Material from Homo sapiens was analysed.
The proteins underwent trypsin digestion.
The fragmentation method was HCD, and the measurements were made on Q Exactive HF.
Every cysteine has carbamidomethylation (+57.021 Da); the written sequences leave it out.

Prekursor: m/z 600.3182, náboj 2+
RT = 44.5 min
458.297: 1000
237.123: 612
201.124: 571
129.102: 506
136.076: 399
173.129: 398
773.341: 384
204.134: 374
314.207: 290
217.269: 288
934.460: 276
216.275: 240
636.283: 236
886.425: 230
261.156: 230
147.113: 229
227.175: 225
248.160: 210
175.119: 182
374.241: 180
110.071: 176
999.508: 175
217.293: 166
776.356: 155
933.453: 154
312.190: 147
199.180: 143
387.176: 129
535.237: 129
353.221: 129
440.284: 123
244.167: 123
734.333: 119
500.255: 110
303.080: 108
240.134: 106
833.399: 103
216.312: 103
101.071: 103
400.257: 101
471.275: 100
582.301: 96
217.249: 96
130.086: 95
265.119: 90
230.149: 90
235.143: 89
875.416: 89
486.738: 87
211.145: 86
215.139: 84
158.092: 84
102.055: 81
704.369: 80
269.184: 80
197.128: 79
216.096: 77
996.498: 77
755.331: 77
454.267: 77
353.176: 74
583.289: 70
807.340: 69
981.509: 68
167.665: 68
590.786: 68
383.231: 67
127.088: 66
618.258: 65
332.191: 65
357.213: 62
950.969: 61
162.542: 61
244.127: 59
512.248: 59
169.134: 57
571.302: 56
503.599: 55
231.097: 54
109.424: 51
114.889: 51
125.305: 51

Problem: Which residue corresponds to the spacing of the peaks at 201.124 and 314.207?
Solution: A residue mass of 113.084, that of leucine or isoleucine (L/I), matches the observed gap of 113.083.

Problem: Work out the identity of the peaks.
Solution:
* 147.113 = y1
* 204.134 = y2
* 535.237 = y5
* 636.283 = y6
* 773.341 = y7
* 387.176 = y7 2+
* 886.425 = y8
* 999.508 = y9
* 500.255 = y9 2+
* 201.124 = b2
* 314.207 = b3
* 996.498 = b9
* 129.102 = y1-H2O
* 130.086 = y1-NH3
* 755.331 = y7-H2O
* 173.129 = a2
* 102.055 = immonium E
* 110.071 = immonium H

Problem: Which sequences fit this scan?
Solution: SIIIHTSEDGK, 0.99

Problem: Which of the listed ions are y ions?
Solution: y1, y2, y5, y6, y7, y8 and y9.

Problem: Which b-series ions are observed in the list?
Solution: b2, b3 and b9.

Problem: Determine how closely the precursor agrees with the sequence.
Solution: Referenced to the computed m/z of 600.3170, the error is +2.1 ppm.